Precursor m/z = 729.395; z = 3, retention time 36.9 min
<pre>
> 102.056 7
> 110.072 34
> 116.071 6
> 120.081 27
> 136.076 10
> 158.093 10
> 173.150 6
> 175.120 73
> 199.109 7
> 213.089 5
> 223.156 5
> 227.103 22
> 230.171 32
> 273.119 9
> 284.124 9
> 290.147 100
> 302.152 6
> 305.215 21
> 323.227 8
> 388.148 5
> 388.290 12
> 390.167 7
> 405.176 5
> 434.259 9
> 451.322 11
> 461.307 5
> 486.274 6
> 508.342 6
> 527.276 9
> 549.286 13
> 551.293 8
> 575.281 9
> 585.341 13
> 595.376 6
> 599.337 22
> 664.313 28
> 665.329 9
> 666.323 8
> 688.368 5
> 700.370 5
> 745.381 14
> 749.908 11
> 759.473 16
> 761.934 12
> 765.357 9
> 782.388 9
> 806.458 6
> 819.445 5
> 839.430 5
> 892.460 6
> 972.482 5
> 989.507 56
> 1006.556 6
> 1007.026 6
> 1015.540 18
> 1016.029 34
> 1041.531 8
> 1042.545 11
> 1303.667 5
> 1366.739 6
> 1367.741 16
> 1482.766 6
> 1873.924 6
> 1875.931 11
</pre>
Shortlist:
1. [TMTpro]-EDDTK[TMTpro]PFGLAVDDR (prob. 99%)
Formula: C83[13C]14H154N20[15N]4O32
Theoretical neutral mass: 2185.1512 Da
Share of listed intensity explained: 55%
Cleavages seen: 12 of 13
From protein: 480-kDa ankyrinG (Ank3, W6PPR4)
Neutral mass: 2185.163 Da
Stretches of unproven order: A10-V11
Explained peaks: 175.12 -> y1+, 290.15 -> y2+, 405.18 -> y3+, 575.28 -> y5+, 688.37 -> y6+, 745.38 -> y7+, 892.46 -> y8+, 989.51 -> y9+, 761.93 -> y11++, 819.45 -> y12++, 434.26 -> b1+, 549.29 -> b2+, 664.31 -> b3+, 765.36 -> b4+, 599.34 -> b5++, 749.91 -> b8++, 806.46 -> b9++, 158.09 -> y1-NH3+, 273.12 -> y2-NH3+, 388.15 -> y3-NH3+, 972.48 -> y9-NH3+, 302.15 -> PFG internal, 486.27 -> PFGLA internal, 585.34 -> PFGLAV internal, 102.06 -> immonium E, 120.08 -> immonium F, 305.22 -> tag ion

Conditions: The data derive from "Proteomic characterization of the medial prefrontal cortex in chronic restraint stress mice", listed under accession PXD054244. Derived from Mus musculus. The sample: material: medial prefrontal cortex. Protease: trypsin. Acquisition was done on Orbitrap Fusion Lumos.